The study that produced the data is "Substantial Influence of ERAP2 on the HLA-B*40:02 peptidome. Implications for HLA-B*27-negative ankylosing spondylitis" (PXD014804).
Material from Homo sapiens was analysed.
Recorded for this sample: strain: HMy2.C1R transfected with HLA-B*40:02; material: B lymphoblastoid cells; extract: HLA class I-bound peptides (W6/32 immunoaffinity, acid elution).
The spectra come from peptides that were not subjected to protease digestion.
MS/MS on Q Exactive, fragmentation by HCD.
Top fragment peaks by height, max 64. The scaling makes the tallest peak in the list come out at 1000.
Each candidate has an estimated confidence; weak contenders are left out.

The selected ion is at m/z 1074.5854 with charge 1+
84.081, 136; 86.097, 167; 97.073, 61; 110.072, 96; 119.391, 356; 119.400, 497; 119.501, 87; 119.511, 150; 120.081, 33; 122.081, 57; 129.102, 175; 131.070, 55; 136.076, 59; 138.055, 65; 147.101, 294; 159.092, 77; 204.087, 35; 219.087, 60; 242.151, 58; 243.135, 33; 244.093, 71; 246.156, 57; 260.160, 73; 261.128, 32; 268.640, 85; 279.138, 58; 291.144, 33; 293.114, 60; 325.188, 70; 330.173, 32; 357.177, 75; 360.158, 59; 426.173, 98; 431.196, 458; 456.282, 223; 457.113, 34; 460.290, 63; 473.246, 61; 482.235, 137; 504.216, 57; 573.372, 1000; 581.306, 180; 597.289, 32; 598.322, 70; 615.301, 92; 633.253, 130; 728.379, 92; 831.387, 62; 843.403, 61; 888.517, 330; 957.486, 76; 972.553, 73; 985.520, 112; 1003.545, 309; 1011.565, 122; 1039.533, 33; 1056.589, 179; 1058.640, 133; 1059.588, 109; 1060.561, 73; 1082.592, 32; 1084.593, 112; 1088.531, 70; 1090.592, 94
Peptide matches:
1. GESIDIITRA [highly likely]
Modified residues: none
Formula: C45H79N13O17
Mass error: +6.0 ppm
Share of listed intensity explained: 27%
Backbone bonds with an ion: 6 of 9
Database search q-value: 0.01
Organism: Homo sapiens
Precursor neutral mass: 1073.578 Da
Fragment assignments: immonium L/I = 86.097, y2 = 246.156, y4 = 460.290, y5 = 573.372, b6-H2O = 597.289, b6 = 615.301, b7 = 728.379, y8 = 888.517, b9 = 985.520, p-H2O = 1056.589